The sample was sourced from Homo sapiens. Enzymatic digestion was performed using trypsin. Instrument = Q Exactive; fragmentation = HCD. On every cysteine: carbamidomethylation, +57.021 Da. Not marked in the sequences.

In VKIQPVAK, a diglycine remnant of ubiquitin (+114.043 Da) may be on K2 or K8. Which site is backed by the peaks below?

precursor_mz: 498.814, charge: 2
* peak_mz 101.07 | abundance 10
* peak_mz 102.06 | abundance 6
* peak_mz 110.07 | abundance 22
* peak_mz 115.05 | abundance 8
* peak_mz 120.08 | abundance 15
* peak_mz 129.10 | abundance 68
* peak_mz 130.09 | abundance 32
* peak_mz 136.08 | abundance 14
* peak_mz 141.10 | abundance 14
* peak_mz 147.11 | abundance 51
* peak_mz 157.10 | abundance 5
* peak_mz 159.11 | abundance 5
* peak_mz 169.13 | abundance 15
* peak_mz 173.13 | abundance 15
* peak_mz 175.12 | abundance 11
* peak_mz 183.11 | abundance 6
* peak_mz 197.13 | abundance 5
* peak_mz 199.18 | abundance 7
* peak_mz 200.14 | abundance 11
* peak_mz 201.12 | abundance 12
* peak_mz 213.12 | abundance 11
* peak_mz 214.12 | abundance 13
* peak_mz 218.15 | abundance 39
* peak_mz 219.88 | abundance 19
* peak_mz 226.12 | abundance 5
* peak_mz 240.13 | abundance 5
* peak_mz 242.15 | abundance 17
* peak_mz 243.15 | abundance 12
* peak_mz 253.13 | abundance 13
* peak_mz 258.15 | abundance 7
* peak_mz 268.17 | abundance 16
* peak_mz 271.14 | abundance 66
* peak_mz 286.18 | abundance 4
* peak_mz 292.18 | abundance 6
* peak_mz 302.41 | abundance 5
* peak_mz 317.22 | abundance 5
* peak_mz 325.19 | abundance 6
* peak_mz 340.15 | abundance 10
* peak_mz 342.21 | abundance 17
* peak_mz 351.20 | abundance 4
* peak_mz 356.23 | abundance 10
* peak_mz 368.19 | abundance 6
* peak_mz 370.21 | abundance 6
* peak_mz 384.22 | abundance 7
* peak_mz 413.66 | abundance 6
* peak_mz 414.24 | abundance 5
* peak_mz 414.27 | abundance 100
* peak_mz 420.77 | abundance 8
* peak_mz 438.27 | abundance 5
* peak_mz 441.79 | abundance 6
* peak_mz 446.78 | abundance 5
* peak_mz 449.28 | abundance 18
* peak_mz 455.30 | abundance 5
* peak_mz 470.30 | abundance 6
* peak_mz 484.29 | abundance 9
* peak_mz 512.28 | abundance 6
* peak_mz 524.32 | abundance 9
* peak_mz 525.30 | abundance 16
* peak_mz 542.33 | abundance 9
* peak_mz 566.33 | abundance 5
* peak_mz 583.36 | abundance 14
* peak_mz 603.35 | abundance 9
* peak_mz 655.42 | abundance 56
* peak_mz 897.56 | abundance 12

Assigned site K2: VK(+114.04)IQPVAK. Ion(s) y1 at 147.11, y4 at 414.27 and y6 at 655.42: match for K2, no match for K8.

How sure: near certain, 99%
Assigned peaks: 414.27: y4; 129.10: y1-18; 655.42: y6; 147.11: y1; 218.15: y2; 130.09: y1-17; 449.28: y7(2+); 342.21: b2; 242.15: int IQ; 525.30: y5-17; 268.17: int PVA; 169.13: int PV-28; 583.36: b4; 897.56: y7; 201.12: y2-17; 200.14: y2-18; 101.07: imm(Q); 356.23: int K(+114.04)I; 542.33: y5; 484.29: int K(+114.04)IQ; 292.18: b4(2+); 325.19: b2-17; 197.13: int PV; 226.12: int QP; 566.33: b4-17; 317.22: y3; 438.27: b3-17; 455.30: b3